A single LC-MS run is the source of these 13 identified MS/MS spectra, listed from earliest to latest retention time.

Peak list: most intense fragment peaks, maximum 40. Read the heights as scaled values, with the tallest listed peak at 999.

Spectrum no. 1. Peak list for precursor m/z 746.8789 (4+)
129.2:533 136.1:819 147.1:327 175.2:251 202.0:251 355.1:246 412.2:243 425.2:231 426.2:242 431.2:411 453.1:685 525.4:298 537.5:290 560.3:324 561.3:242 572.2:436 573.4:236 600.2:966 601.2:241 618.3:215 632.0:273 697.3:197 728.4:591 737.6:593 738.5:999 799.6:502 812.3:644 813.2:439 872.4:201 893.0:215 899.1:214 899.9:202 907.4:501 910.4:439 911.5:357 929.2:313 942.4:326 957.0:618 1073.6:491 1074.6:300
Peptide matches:
* NSSYVHGGLDATGKPQEAVYGQAEIHKK - 90%
Chemical formula: C130H202N38O43 | Precursor mass error: +2.6 ppm | Share of listed intensity explained: 38% | Neutral mass: 2983.486 Da
Matched peaks:
129.2: y(1)-H2O
136.1: Y immonium
147.1: y(1)
202.0: b(2)
412.2: y(3)
525.4: y(4)
537.5: y(9) 2+
728.4: y(20) 3+ or b(7)-NH3
799.6: y(14) 2+
812.3: y(23) 3+
910.4: y(8)
942.4: y(17) 2+
1073.6: y(9)
1074.6: y(9) iso1

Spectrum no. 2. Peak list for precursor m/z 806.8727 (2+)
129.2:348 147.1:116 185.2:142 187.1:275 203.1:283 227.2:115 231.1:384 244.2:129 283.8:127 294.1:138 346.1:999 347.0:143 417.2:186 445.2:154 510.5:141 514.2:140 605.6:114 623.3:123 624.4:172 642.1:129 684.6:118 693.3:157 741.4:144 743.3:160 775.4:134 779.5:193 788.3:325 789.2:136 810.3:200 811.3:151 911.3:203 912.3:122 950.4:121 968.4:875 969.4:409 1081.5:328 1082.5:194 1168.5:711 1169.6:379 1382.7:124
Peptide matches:
* TEDVSLGTGENTDFK - 99%
Chemical formula: C67H105N17O29 | Precursor mass error: +2.7 ppm | Share of listed intensity explained: 70% | Protein match: RNA helicase (ddx20.L, A0A1L8HF67) | Protein's organism: Xenopus laevis | Neutral mass: 1611.731 Da
Matched peaks:
129.2: y(1)-H2O
147.1: y(1)
203.1: a(2)
231.1: b(2)
294.1: y(2)
346.1: b(3)
417.2: a(4)
445.2: b(4)
514.2: b(5)-H2O
624.4: y(5)
775.4: a(8)
810.3: y(7)
911.3: y(8)
912.3: y(8) iso1
950.4: y(9)-H2O
968.4: y(9)
969.4: y(9) iso1
1081.5: y(10)
1082.5: y(10) iso1
1168.5: y(11)
1169.6: y(11) iso1
1382.7: y(13)

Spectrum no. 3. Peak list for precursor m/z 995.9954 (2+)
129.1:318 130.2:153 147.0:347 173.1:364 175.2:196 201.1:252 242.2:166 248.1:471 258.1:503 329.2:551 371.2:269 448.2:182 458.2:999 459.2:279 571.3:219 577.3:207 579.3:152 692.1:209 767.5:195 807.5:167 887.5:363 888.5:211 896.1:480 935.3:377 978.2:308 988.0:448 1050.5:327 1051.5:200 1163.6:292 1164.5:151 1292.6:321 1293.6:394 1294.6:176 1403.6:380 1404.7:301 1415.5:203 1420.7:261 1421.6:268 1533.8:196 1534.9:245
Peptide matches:
* SLQEIQELDKDDESLTK - 99%
Chemical formula: C83H139N21O35 | Precursor mass error: +1.0 ppm | Share of listed intensity explained: 67% | Neutral mass: 1989.976 Da
Matched peaks:
129.1: y(1)-H2O
147.0: y(1)
173.1: a(2)
201.1: b(2)
248.1: y(2)
329.2: b(3)
448.2: y(4)
458.2: b(4)
459.2: b(4) iso1
571.3: b(5)
577.3: y(5)
767.5: y(13) 2+
807.5: y(7) or b(14)-NH3 2+
896.1: y(15) 2+
935.3: y(8)
1050.5: y(9)
1051.5: y(9) iso1
1163.6: y(10)
1164.5: y(10) iso1
1292.6: y(11)
1403.6: y(12)-NH3
1404.7: y(12)-NH3 iso1
1420.7: y(12)
1421.6: y(12) iso1
1533.8: y(13)

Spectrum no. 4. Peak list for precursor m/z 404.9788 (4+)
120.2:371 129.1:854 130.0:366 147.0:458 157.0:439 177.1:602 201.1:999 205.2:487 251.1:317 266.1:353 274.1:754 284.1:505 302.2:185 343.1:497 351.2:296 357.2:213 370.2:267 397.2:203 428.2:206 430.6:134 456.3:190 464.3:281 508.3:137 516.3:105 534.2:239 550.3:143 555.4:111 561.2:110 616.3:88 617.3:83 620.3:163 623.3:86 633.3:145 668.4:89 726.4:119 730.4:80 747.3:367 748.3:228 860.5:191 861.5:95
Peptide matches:
* VDIAGPGFINVHLHK - 99%
Chemical formula: C75H117N21O19 | Precursor mass error: +1.6 ppm | Share of listed intensity explained: 44% | Neutral mass: 1615.886 Da
Matched peaks:
120.2: F immonium
129.1: y(1)-H2O
147.0: y(1)
266.1: y(2)-H2O
284.1: y(2)
370.2: b(8)-H2O 2+
397.2: y(3)
428.2: a(5)
430.6: y(7) 2+ or y(12) 3+
456.3: b(5)
516.3: y(4)-H2O
534.2: y(4)
616.3: y(5)-NH3
633.3: y(5)
730.4: y(6)-NH3
747.3: y(6)
748.3: y(6) iso1
860.5: y(7)
861.5: y(7) iso1

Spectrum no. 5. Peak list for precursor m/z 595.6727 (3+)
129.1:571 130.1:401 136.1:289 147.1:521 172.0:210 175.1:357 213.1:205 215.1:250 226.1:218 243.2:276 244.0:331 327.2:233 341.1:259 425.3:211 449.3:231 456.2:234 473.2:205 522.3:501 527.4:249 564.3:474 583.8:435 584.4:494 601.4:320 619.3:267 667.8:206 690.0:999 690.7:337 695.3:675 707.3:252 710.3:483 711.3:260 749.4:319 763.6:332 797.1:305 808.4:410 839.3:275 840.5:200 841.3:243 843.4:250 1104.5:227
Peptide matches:
* RGIEKPPFQLPDFIK - 99%
Chemical formula: C85H133N21O21 | Precursor mass error: -1.2 ppm | Share of listed intensity explained: 46% | Neutral mass: 1783.996 Da
Matched peaks:
129.1: a(1) or y(1)-H2O
147.1: y(1)
243.2: y(2)-NH3
327.2: b(3)
341.1: b(6) 2+
456.2: b(4)
522.3: y(4)
527.4: b(9) 2+
583.8: b(10) 2+
584.4: b(5)
601.4: y(10) 2+
619.3: y(5)
690.0: b(12) 2+
763.6: b(13) 2+
843.4: y(7)-NH3
1104.5: y(9)

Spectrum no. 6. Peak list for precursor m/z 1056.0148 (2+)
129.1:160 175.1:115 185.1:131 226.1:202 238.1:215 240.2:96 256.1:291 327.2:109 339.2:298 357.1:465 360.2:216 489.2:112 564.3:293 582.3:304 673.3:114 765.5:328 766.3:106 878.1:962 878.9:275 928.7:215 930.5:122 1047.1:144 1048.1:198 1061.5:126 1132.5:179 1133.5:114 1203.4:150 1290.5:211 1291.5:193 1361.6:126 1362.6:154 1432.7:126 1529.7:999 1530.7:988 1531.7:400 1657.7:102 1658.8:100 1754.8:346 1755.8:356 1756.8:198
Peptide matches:
* PSATPGAPAASAAMQEALEGAGR - 99%
Chemical formula: C87H143N27O32S | Precursor mass error: +1.8 ppm | Share of listed intensity explained: 80% | Protein match: Nuclear pore complex protein Nup155 (nup155.L, Q7ZWL0) | Protein's organism: Xenopus laevis | Neutral mass: 2110.015 Da
Matched peaks:
175.1: y(1)
185.1: b(2)
238.1: b(3)-H2O
256.1: b(3)
339.2: b(4)-H2O
357.1: b(4)
360.2: y(4)
489.2: y(5)
564.3: b(7)-H2O
582.3: b(7)
673.3: y(7)
765.5: y(16) 2+
878.1: y(19) 2+
928.7: y(20) 2+
930.5: y(9)
1047.1: precursor-H2O 2+
1061.5: y(10)
1132.5: y(11)
1133.5: y(11) iso1
1203.4: y(12)
1290.5: y(13)
1361.6: y(14)
1432.7: y(15)
1529.7: y(16)
1530.7: y(16) iso1
1657.7: y(18)
1658.8: y(18) iso1
1754.8: y(19)
1755.8: y(19) iso1

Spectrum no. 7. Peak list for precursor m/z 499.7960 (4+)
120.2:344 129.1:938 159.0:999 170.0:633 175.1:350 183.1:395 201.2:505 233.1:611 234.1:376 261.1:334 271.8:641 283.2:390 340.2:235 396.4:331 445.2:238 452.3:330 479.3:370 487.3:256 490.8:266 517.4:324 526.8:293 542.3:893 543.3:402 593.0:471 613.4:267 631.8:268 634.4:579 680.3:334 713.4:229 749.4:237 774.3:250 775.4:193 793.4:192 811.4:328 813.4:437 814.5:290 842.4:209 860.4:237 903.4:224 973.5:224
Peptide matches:
* LFIFHTTLPIAEAPGKLK - 90%
Chemical formula: C97H154N22O23 | Precursor mass error: -0.4 ppm | Share of listed intensity explained: 43% | Neutral mass: 1995.155 Da
Matched peaks:
120.2: F immonium
129.1: y(1)-H2O
233.1: a(2)
261.1: b(2)
271.8: y(5) 2+
445.2: y(4)
487.3: b(8) 2+
526.8: b(9)-H2O 2+
542.3: y(5)
543.3: y(5) iso1
613.4: y(6)
813.4: y(8)
814.5: y(8) iso1
842.4: b(7)-H2O
860.4: b(7)
973.5: b(8)

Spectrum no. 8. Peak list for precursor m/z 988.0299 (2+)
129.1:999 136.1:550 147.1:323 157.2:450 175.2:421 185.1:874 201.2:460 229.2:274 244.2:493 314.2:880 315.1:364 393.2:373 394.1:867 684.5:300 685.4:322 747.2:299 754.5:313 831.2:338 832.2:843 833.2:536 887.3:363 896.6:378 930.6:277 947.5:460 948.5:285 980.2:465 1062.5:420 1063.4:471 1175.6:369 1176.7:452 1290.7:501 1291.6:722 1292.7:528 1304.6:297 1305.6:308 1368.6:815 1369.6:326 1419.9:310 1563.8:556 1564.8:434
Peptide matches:
* AIEVGSKDIDDVNIIAFR - 99%
Chemical formula: C87H143N23O29 | Precursor mass error: +1.5 ppm | Share of listed intensity explained: 30% | Neutral mass: 1974.045 Da
Matched peaks:
157.2: a(2) or y(1)-H2O
175.2: y(1)
185.1: b(2)
314.2: b(3)
393.2: y(3)
685.4: b(7)
930.6: y(8)-NH3
947.5: y(8)
948.5: y(8) iso1
1062.5: y(9)
1175.6: y(10)
1290.7: y(11)

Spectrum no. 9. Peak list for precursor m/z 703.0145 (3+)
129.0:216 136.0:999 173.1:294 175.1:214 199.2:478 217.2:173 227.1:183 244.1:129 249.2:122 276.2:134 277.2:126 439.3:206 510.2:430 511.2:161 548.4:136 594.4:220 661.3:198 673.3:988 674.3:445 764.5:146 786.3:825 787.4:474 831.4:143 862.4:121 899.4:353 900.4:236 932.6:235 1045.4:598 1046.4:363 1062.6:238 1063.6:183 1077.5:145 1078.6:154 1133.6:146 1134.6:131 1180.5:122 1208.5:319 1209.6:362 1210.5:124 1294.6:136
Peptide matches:
* MLDDRGNTAAYLLYAYTR - 99%
Chemical formula: C93H143N25O29S | Precursor mass error: +0.6 ppm | Share of listed intensity explained: 70% | Neutral mass: 2106.022 Da
Matched peaks:
136.0: Y immonium
175.1: y(1)
217.2: a(2)
227.1: b(2)-H2O
276.2: y(2)
439.3: y(3)
510.2: y(4)
511.2: y(4) iso1
661.3: b(12) 2+
673.3: y(5)
674.3: y(5) iso1
786.3: y(6)
787.4: y(6) iso1
899.4: y(7)
900.4: y(7) iso1
1045.4: b(10)
1046.4: b(10) iso1
1062.6: y(8)
1063.6: y(8) iso1
1133.6: y(9)
1134.6: y(9) iso1
1208.5: b(11)

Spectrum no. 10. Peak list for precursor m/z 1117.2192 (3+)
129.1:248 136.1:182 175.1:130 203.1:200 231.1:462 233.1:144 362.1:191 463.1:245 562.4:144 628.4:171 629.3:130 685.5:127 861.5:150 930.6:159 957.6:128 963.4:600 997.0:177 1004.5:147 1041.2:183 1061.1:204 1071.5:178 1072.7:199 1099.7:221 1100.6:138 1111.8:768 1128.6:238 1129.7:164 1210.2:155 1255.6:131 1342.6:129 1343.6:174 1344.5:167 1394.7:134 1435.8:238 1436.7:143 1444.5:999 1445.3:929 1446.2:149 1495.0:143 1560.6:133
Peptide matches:
* TEMTPEELQKREEEEFNTGPLSVLTQSVK - 90%
Chemical formula: C143H233N37O53S | Precursor mass error: -1.1 ppm | Share of listed intensity explained: 53% | Neutral mass: 3348.636 Da
Matched peaks:
129.1: y(1)-H2O
203.1: a(2)
231.1: b(2)
362.1: b(3)
463.1: b(4)
562.4: y(5)
861.5: y(8)
930.6: b(15) 2+ or y(17)-H2O 2+
963.4: y(25) 3+
997.0: y(26) 3+
1061.1: b(17) 2+
1071.5: y(10)
1128.6: y(11)
1129.7: y(11) iso1
1210.2: y(21) 2+
1343.6: b(11) or y(13)
1394.7: b(24) 2+
1444.5: y(25) 2+
1495.0: y(26) 2+
1560.6: y(27) 2+

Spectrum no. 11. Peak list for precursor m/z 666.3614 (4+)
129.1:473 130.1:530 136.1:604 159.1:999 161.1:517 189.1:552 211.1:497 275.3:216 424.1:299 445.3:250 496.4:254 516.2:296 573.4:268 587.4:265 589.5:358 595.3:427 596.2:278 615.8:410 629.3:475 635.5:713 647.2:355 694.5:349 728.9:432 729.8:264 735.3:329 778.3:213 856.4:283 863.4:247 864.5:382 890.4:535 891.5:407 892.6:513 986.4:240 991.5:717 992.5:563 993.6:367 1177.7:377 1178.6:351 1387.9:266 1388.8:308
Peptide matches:
* TSSDTTRSPLQTPLWTGFLNALKK - 90%
Chemical formula: C119H192N32O37 | Precursor mass error: +1.5 ppm | Share of listed intensity explained: 47% | Protein match: ecdysoneless Cell cycle regulator S homeolog isoform X1 (ecd.S, A0A1L8FF12) | Protein's organism: Xenopus laevis | Neutral mass: 2661.416 Da
Matched peaks:
129.1: y(1)-H2O
159.1: W immonium
161.1: a(2)
189.1: b(2)
275.3: y(2)
496.4: y(9) 2+
573.4: y(5)
589.5: y(10) 2+
629.3: b(12)-H2O 2+
694.5: y(12) 2+
856.4: y(15)-H2O 2+
890.4: y(8)
991.5: y(9)
992.5: y(9) iso1
1177.7: y(10)
1178.6: y(10) iso1
1387.9: y(12)

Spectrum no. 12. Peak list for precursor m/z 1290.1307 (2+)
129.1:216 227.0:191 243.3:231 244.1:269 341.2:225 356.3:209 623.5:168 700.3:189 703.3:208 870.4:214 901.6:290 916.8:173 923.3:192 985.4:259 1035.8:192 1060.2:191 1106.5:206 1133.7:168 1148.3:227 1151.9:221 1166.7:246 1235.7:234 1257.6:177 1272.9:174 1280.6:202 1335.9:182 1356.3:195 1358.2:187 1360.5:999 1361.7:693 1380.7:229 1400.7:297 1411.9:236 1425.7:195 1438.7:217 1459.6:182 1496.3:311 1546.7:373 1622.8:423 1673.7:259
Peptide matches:
* ELLSVNDSVYVPDYDVASPNINR - 90%
Chemical formula: C113H175N29O40 | Precursor mass error: -3.2 ppm | Share of listed intensity explained: 39% | Protein match: DCC-interacting protein 13-beta (appl2.L, Q642Q2) | Protein's organism: Xenopus laevis | Neutral mass: 2578.247 Da
Matched peaks:
243.3: b(2)
356.3: b(3)
623.5: y(11)-H2O 2+
700.3: y(6)
870.4: y(8)
985.4: y(9)
1060.2: y(19)-H2O 2+
1148.3: y(10)
1360.5: y(12)
1361.7: y(12) iso1
1459.6: y(13)
1622.8: y(14)

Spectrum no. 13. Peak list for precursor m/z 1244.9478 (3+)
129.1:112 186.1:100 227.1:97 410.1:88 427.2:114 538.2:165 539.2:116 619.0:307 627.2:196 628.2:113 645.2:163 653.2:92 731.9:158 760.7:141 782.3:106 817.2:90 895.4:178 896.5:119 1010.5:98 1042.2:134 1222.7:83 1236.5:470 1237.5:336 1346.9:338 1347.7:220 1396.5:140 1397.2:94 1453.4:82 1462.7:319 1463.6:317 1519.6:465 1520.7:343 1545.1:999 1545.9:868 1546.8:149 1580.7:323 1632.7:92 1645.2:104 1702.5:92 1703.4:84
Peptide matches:
* GSGQDEAPSLVSSRPLTALSFLGPEPEDLEDLYSR - 90%
Chemical formula: C162H254N42O59 | Precursor mass error: +1.3 ppm | Share of listed intensity explained: 73% | Protein match: 26S proteasome regulatory subunit 6B (psmc4.L, Q6PAD3) | Protein's organism: Xenopus laevis | Neutral mass: 3731.822 Da
Matched peaks:
427.2: b(5)-H2O
538.2: y(4)
619.0: y(10) 2+
627.2: b(7)-H2O
645.2: b(7)
653.2: y(5)
731.9: y(12) 2+
782.3: y(6)
817.2: y(14) 2+
895.4: y(7)
896.5: y(7) iso1
1010.5: y(8)
1042.2: b(21)-H2O 2+
1236.5: y(10)
1237.5: y(10) iso1
1346.9: y(24) 2+
1396.5: y(25) 2+
1462.7: y(12)
1463.6: y(12) iso1
1519.6: y(13)
1520.7: y(13) iso1
1545.1: y(28) 2+
1580.7: y(29) 2+
1632.7: y(14)
1645.2: y(30) 2+
1702.5: y(31) 2+

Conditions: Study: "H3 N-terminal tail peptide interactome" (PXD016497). Species of origin: Xenopus laevis. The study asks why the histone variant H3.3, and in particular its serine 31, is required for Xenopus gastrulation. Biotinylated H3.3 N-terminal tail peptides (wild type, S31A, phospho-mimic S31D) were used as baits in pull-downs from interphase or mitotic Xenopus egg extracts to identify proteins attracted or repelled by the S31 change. Proteins were proteolysed with trypsin. Spectra were acquired by HCD fragmentation; the instrument was Orbitrap Fusion. Fragments were measured at unit resolution, so match them within 0.5 m/z.